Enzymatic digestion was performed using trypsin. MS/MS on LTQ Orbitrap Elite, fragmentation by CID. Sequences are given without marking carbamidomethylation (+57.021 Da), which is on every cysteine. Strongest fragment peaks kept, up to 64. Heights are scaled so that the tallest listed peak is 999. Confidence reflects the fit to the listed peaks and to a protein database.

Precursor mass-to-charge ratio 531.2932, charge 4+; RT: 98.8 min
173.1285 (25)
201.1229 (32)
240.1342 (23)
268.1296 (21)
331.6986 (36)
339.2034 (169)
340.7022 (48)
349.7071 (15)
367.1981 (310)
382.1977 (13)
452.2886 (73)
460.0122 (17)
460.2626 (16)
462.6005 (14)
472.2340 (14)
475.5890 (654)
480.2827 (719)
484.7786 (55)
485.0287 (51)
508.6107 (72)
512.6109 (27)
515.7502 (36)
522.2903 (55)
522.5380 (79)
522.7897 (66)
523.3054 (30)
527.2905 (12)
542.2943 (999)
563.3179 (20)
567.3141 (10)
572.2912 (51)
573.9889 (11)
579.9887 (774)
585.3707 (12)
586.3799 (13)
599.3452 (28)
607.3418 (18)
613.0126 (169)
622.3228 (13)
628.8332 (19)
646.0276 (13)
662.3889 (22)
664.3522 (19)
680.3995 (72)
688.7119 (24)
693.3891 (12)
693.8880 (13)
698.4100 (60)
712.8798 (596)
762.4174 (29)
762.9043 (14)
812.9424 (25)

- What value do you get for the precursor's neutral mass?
  (m/z − 1.00728) × 4 = 2121.144 Da.

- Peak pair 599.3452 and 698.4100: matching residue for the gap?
  The distance between the peaks is 99.0648, which fits the residue mass of valine (V), 99.0684.

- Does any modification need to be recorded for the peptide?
  Modifications to report: none.

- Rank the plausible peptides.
  EGVVITVPAIISERAESHSK [99%]

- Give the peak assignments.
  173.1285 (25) int TV-CO
201.1229 (32) int TV
240.1342 (23) ?
268.1296 (21) b3-H2O
331.6986 (36) ?
339.2034 (169) ?
340.7022 (48) ?
349.7071 (15) ?
367.1981 (310) b4-H2O
382.1977 (13) ?
452.2886 (73) ?
460.0122 (17) y17++++
460.2626 (16) y17++++ isotope
462.6005 (14) ?
472.2340 (14) y8++
475.5890 (654) y13+++
480.2827 (719) b5-H2O
484.7786 (55) y18++++
485.0287 (51) y18++++ isotope
508.6107 (72) y14+++
512.6109 (27) ?
515.7502 (36) y9++
522.2903 (55) ?
522.5380 (79) ?
522.7897 (66) ?
523.3054 (30) ?
527.2905 (12) ?
542.2943 (999) y15+++
563.3179 (20) ?
567.3141 (10) ?
572.2912 (51) y10++
573.9889 (11) ?
579.9887 (774) y16+++
585.3707 (12) ?
586.3799 (13) ?
599.3452 (28) b6
607.3418 (18) ?
613.0126 (169) y17+++
622.3228 (13) ?
628.8332 (19) y11++
646.0276 (13) ?
662.3889 (22) ?
664.3522 (19) y12++
680.3995 (72) b7-H2O
688.7119 (24) ?
693.3891 (12) ?
693.8880 (13) ?
698.4100 (60) b7
712.8798 (596) y13++
762.4174 (29) y14++
762.9043 (14) ?
812.9424 (25) y15++